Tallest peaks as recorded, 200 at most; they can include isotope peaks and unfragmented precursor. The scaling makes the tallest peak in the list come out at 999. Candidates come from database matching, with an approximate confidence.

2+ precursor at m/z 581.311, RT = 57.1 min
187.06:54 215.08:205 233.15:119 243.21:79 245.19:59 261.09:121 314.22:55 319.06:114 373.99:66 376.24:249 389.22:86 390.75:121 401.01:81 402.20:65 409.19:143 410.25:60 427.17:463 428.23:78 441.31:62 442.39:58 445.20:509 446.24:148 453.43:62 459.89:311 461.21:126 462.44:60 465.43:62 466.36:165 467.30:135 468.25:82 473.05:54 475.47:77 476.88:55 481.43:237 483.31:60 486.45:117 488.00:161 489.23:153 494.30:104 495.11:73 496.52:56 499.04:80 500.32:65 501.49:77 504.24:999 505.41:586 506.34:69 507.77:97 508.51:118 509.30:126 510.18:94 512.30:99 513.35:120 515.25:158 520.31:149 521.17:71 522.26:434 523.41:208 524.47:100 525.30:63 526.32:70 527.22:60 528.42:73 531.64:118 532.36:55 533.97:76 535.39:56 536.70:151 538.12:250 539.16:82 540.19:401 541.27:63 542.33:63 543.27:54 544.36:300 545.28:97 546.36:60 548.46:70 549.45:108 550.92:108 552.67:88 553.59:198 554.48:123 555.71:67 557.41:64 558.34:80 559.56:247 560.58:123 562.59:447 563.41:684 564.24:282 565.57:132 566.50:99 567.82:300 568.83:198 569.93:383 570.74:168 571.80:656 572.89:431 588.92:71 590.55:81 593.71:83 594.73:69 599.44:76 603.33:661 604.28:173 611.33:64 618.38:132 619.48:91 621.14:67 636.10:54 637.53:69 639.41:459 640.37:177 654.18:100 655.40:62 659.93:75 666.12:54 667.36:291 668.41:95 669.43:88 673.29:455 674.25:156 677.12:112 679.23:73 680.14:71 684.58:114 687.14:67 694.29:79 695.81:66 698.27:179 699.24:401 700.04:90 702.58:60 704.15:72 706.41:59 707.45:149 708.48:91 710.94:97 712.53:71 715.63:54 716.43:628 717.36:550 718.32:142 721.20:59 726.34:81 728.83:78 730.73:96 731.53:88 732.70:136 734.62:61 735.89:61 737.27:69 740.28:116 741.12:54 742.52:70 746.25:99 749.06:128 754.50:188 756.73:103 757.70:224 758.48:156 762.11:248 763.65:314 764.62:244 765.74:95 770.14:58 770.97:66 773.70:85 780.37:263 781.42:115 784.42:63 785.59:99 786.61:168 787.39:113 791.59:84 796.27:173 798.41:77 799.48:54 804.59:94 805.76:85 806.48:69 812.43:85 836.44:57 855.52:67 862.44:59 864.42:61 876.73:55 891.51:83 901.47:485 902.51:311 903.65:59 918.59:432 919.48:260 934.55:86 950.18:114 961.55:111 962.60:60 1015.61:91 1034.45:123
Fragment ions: 445.20 y4, 544.36 y5, 673.29 y6, 901.47 y8, 261.09 b2, 376.24 b3, 489.23 b4, 618.38 b5, 526.32 y5-H2O, 243.21 b2-H2O, 233.15 a2, 461.21 a4, 446.24 y4 isotope, 545.28 y5 isotope, 674.25 y6 isotope, 902.51 y8 isotope
Leading candidate: FLDIEVPNSK, confident, 99%
Modifications: none
Chemical formula: C53H84N12O17
Intensity explained: 12%
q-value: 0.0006

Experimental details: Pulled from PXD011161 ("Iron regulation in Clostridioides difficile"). The sample originates from Clostridioides difficile 050-P50-2011. Conditions of this sample: material: cells (cytoplasmic proteome); genotype: wild type; treatment: low iron; dose: 0.2 µM iron; time: exponential growth phase; medium: Clostridium difficile minimal medium (CDMM). Proteins were proteolysed with trypsin. The measurements used LTQ Orbitrap Elite as the mass spectrometer and CID for fragmentation. Fragments were measured at unit resolution, so match them within 0.5 m/z.